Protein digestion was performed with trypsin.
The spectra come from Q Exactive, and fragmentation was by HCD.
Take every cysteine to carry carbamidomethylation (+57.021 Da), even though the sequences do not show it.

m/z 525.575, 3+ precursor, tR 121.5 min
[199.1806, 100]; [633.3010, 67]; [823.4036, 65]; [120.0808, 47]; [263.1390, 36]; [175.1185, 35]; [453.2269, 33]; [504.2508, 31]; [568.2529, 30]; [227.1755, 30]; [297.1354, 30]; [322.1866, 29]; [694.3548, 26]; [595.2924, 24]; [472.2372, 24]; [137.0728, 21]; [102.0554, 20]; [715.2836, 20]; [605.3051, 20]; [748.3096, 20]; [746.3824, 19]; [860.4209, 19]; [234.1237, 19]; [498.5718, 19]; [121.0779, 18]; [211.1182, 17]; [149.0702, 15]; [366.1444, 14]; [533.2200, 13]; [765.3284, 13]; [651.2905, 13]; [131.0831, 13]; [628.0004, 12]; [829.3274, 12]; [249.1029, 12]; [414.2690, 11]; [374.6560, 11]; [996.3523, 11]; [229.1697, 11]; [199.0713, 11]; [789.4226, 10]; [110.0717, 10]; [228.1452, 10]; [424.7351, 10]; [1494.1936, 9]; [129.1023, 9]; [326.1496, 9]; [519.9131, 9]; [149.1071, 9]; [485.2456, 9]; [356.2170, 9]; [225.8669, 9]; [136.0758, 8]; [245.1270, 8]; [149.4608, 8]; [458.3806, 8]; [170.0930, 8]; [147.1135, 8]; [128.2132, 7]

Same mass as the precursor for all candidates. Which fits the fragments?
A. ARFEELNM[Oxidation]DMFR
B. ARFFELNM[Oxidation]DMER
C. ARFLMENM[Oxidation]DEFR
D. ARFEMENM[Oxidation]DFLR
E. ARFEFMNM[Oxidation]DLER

ARFEELNM[Oxidation]DMFR, choice A.

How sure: 99%
Marked peaks: 102.0554: Imm-E, 120.0808: Imm-F, 175.1185: y1, 211.1182: b2-NH3, 228.1452: b2, 322.1866: y2, 453.2269: y3, 504.2508: b4, 568.2529: y4, 605.3051: a5, 633.3010: b5, 651.2905: y5-CH4SO, 715.2836: y5, 746.3824: b6, 765.3284: y6-CH4SO, 829.3274: y6, 860.4209: b7
Probable second peptide in the scan: LIEVGPYMK [z=2] - 147.1135: y1, 227.1755: b2, 356.2170: b3, 595.2924: y5, 694.3548: y6, 823.4036: y7